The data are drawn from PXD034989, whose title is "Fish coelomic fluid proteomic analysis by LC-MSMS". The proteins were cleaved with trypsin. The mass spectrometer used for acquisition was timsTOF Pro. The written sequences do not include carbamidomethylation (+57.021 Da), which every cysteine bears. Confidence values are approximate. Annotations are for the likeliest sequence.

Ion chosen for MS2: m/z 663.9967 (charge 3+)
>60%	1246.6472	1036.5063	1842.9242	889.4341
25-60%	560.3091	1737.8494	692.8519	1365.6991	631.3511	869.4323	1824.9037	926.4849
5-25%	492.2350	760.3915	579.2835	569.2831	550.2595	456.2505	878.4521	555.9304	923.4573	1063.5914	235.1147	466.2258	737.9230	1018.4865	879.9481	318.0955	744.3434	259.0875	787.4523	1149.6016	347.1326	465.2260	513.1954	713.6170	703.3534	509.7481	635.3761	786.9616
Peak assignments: 560.31 [y5], 631.35 [y6], 760.39 [y7], 889.43 [y8], 1036.51 [y9], 1149.60 [y10], 1246.65 [y11], 878.45 [y15(2+)], 1842.92 [y16], 744.34 [b6], 456.25 [y4-NH3], 1018.49 [y9-H2O], 509.75 [y9-H2O(2+)], 1365.70 [y12-H2O], 1737.85 [y15-H2O], 869.43 [y15-H2O(2+)], 1824.90 [y16-H2O]
Best candidate: FSQMLHPIFEEASNIAR - 0.99
Mods: none
Formula: C89H136N24O26S
Precursor error: -4.8 ppm
Share of listed intensity explained: 63%
Precursor neutral mass: 1988.968 Da
Residues the ladder does not order: Q3-H6, S13-R17